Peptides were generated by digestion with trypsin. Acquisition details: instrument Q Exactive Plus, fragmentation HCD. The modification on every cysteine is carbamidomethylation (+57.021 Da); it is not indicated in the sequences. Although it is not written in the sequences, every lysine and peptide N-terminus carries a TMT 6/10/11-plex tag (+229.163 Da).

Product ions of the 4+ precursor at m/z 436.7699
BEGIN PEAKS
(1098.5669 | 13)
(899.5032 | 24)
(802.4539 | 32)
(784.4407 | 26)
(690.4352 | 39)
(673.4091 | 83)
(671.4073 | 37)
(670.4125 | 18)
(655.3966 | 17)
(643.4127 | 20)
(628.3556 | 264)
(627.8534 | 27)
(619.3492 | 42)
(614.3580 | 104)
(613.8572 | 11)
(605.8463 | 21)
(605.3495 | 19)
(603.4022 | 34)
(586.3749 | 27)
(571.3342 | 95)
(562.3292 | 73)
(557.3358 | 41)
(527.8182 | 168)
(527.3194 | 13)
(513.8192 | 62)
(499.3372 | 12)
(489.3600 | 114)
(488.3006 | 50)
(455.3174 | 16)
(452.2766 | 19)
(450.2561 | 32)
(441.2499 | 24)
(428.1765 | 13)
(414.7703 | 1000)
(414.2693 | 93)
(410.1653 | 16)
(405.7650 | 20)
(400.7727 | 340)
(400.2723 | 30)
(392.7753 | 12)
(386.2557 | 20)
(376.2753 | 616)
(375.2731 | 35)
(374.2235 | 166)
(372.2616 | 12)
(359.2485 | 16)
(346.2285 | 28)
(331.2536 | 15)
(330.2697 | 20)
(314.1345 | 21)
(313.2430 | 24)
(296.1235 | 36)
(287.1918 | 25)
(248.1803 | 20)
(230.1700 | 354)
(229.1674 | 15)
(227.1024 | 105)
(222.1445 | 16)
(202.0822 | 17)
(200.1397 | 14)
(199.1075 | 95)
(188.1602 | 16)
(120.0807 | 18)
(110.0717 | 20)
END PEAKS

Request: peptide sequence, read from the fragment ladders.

Precursor m/z 436.7699 at 4+ works out to 1743.050 Da neutral mass.

y series, C-terminal residue first, counted from water plus a proton (19.018):
y1 376.2753: +357.2575 = K(+229.16)
y2 489.3600: +113.0847 = L/I
y3 603.4022: +114.0422 = N
y4 690.4352: +87.0330 = S
Step from the last y ion to MH+: 1053.62 = residues not identified by this step

b ions in order from the N-terminus, measured from a proton (1.007):
b1 287.1918: +286.1845 = G with the terminal +229.16
b2 374.2235: +87.0317 = S

Given the precursor mass, the b ion at 374.2235 and the y ion at 690.4352 break bonds that are 680.41 apart: residues not identified by this step

Reading, N- to C-terminus: GS[gap 680.41]SNLK (unresolved stretches are given as masses). L is written for L/I.

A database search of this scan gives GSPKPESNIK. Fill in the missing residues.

PK(+229.16)PE accounts for the 680.41 gap (calc. 680.406).
Calculated mass 1743.050 Da; observed 1743.050 Da.

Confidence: 0.99
Matched peaks:
| m/z | ion |
|---|---|
| 414.7703 | b4++ |
| 376.2753 | y1 |
| 230.1700 | whole tag |
| 628.3556 | b8++ |
| 527.8182 | b6++ |
| 374.2235 | b2 |
| 489.3600 | y2 |
| 227.1024 | internal PE |
| 571.3342 | b7++ |
| 199.1075 | internal PE-CO |
| 673.4091 | y4-NH3 |
| 562.3292 | b7-H2O++ |
| 619.3492 | b8-H2O++ |
| 690.4352 | y4 |
| 296.1235 | internal PES-H2O |
| 603.4022 | y3 |
| 802.4539 | y5-NH3 |
| 450.2561 | y6-NH3++ |
| 346.2285 | a2 |
| 586.3749 | y3-NH3 |
| 287.1918 | b1 |
| 899.5032 | y6-NH3 |
| 314.1345 | internal PES |
| 405.7650 | b4-H2O++ |
| 202.0822 | internal SN |
| 359.2485 | y1-NH3 |
| 455.3174 | internal PK |
| 428.1765 | internal PESN |